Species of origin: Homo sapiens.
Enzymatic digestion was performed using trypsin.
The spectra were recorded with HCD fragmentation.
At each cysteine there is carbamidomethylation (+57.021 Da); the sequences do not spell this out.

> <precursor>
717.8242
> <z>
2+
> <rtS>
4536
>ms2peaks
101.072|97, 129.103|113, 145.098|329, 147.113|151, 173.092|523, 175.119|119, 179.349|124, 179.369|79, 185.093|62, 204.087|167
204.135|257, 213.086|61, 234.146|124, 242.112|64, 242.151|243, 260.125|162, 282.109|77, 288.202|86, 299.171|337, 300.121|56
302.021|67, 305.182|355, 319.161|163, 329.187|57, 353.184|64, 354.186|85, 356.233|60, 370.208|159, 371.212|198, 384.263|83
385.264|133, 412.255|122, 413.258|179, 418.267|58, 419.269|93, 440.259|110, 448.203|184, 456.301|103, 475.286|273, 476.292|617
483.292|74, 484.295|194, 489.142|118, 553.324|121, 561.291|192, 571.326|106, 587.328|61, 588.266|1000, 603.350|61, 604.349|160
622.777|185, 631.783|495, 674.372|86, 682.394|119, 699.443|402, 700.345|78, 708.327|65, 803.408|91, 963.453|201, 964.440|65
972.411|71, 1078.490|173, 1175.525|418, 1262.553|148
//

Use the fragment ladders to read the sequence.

The neutral mass of the precursor (m/z 717.8242, 2+) is 1433.634 Da.

Start at 19.018 (water plus a proton) and follow the y series from the C-terminus:
y1 147.113: +128.095 = K
y2 204.135: +57.022 = G
y3 319.161: +115.026 = D
y4 448.203: +129.042 = E
y5 561.291: +113.088 = L/I
y6 674.372: +113.081 = L/I
y7 803.408: +129.036 = E
y8 963.453: +160.045 = C(+57.02)
y10 1175.525: +212.072 = a gap that may be D + P (this step gives no order)
y11 1262.553: +87.028 = S
Whole peptide (MH+) minus the last y ion: 172.09 = a gap that may be A + T (this step gives no order)

b series, N-terminal end first, starting from the mass of a proton (1.007):
b2 173.092: +172.085 = a gap that may be A + T (this step gives no order)
b3 260.125: +87.033 = S

Putting the steps together: <172.085>S<212.072>CELLEDGK. This is not a full sequence. Each L may be isoleucine.

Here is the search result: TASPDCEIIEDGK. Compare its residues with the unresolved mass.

TA accounts for the 172.085 gap (calc. 172.085).
PD accounts for the 212.072 gap (calc. 212.080).
Its calculated mass is 1433.634 Da, and the precursor gives 1433.634.

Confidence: 0.99
Fragment matches: 588.266 -> y10++; 173.092 -> b2; 631.783 -> y11++; 1175.525 -> y10; 145.098 -> a2; 204.135 -> y2; 963.453 -> y8; 561.291 -> y5; 622.777 -> y11-H2O++; 448.203 -> y4; 319.161 -> y3; 260.125 -> b3; 147.113 -> y1; 1262.553 -> y11; 129.103 -> y1-H2O; 803.408 -> y7; 674.372 -> y6; 282.109 -> internal-SPD-H2O; 242.112 -> b3-H2O; 185.093 -> internal-SP; 213.086 -> internal-PD; 300.121 -> internal-SPD